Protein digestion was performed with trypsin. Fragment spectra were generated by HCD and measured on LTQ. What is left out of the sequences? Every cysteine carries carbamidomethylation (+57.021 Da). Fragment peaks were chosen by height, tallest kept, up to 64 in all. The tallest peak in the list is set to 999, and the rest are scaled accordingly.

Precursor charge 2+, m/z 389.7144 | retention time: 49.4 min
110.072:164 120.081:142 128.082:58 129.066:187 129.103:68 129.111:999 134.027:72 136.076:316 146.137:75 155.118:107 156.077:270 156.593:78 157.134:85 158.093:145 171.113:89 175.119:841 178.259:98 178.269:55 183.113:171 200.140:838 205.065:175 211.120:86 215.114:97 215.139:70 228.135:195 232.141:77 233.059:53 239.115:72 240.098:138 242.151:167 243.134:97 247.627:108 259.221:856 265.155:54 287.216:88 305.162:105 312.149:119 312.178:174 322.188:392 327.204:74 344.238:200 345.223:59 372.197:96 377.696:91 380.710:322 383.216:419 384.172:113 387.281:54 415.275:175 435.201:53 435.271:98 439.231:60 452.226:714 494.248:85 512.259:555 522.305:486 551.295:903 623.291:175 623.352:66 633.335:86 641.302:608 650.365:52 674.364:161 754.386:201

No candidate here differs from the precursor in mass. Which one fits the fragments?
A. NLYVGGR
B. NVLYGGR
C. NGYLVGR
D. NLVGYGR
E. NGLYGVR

NLVGYGR (D). The matched b and y ions number 4 for A, 4 for B, 2 for C, 6 for D and 1 for E.

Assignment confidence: 85%
Fragment annotation: 551.295: y5; 175.119: y1; 200.140: a2; 452.226: y4; 380.710: precursor-H2O^2; 136.076: imm. Y; 228.135: b2; 158.093: y1-NH3; 215.114: y2-NH3; 232.141: y2; 327.204: b3; 435.201: y4-NH3